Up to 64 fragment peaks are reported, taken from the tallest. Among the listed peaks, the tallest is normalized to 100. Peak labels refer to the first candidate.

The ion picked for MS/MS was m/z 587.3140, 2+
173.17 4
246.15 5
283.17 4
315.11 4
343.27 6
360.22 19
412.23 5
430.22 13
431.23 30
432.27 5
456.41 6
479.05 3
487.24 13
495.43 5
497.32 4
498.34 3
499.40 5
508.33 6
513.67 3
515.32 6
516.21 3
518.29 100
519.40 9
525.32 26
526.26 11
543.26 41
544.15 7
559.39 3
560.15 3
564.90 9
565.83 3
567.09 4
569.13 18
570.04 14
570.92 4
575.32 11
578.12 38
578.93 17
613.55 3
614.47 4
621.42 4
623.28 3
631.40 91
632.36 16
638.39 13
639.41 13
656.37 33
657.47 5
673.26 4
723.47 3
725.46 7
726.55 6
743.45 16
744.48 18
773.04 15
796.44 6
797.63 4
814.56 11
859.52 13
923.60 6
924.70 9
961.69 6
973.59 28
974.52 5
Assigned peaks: 246.15 -> y2 +AR; 360.22 -> y3 +N; 431.23 -> y4 +A; 518.29 -> y5 +S; 631.40 -> y6 +L; 744.48 -> y7 +L; 859.52 -> y8 +D; 973.59 -> y9 +N; 487.24 -> y9 2+; 315.11 -> b3 +SLN; 430.22 -> b4 +D; 543.26 -> b5 +L; 656.37 -> b6 +L; 743.45 -> b7 +S; 814.56 -> b8 +A; 343.27 -> y3-NH3; 412.23 -> b4-H2O; 525.32 -> b5-H2O; 638.39 -> b6-H2O; 725.46 -> b7-H2O; 796.44 -> b8-H2O; 173.17 -> a2; 515.32 -> a5; 578.12 -> precursor-H2O 2+; 432.27 -> y4 isotope; 519.40 -> y5 isotope; 544.15 -> b5 isotope; 632.36 -> y6 isotope; 657.47 -> b6 isotope; 797.63 -> b8-H2O isotope; 974.52 -> y9 isotope
ID: SLNDLLSANAR
Posterior probability: 99%
Close rivals: n/a
Chemical formula: C48H84N16O18
Explained intensity: 73%
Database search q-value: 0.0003
Protein match: Multiple sugar transport system permease protein (SAMN02745229_00486, A0A1M5T4J8)
Taxon: Butyrivibrio fibrisolvens
Observed mass: 1172.613 Da
Residues the ladder does not order: S1-L2, A10-R11

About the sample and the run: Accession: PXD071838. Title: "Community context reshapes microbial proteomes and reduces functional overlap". Protease: trypsin. The peptide ions were fragmented by CID. Expect fragment mass errors of up to 0.5 m/z.